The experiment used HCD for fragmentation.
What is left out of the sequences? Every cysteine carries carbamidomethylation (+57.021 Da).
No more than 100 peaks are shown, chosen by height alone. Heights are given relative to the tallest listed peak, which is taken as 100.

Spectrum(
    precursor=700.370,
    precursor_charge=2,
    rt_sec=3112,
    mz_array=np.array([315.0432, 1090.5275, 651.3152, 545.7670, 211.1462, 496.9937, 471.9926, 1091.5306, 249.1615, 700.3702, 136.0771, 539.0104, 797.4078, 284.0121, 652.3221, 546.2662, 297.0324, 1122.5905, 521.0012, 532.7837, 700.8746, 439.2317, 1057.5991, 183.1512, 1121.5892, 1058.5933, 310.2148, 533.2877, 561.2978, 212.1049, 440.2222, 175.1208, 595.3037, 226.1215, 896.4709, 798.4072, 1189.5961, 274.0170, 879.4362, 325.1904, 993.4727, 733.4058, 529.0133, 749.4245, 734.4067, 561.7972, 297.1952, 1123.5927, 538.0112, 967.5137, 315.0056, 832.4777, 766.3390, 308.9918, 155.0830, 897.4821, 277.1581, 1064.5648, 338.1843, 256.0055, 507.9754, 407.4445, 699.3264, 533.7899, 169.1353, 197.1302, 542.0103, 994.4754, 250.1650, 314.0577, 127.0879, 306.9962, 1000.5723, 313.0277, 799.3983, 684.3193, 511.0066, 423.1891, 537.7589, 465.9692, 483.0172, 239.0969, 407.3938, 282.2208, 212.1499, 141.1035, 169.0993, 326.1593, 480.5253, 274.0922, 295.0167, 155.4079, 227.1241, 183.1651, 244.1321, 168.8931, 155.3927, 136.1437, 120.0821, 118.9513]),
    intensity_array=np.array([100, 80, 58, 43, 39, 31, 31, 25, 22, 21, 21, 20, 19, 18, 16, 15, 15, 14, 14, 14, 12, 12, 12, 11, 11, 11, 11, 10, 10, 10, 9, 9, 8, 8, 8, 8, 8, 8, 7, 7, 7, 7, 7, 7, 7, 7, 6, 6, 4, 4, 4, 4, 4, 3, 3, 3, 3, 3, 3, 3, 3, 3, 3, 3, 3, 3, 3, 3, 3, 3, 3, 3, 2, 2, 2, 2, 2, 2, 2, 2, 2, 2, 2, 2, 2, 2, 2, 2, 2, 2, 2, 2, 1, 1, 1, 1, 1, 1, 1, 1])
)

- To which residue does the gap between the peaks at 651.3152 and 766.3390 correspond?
  The step is 115.0238; aspartate (D) has residue mass 115.0269 and matches it.

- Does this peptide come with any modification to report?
  The answer is no.

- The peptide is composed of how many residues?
  12 residues.

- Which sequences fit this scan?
  LPVPNLDPDTYR
Conf.: high, 99%
Alternative assignments: -

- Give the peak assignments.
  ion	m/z
imm Y	136.0771
int PV-CO	169.1353
y1	175.1208
a2	183.1512
int PV	197.1302
b2	211.1462
int PN	212.1049
b2 iso1	212.1499
a3	282.2208
b3	310.2148
int PNL	325.1904
y2	338.1843
y3	439.2317
y7^2+	440.2222
y9^2+	545.7670
y9^2+ iso1	546.2662
y10^2+	595.3037
y5	651.3152
y5 iso1	652.3221
prec^2+	700.3702
prec^2+ iso1	700.8746
b7	749.4245
y6	766.3390
y7	879.4362
y8	993.4727
y8 iso1	994.4754
y9	1090.5275
y9 iso1	1091.5306
y10	1189.5961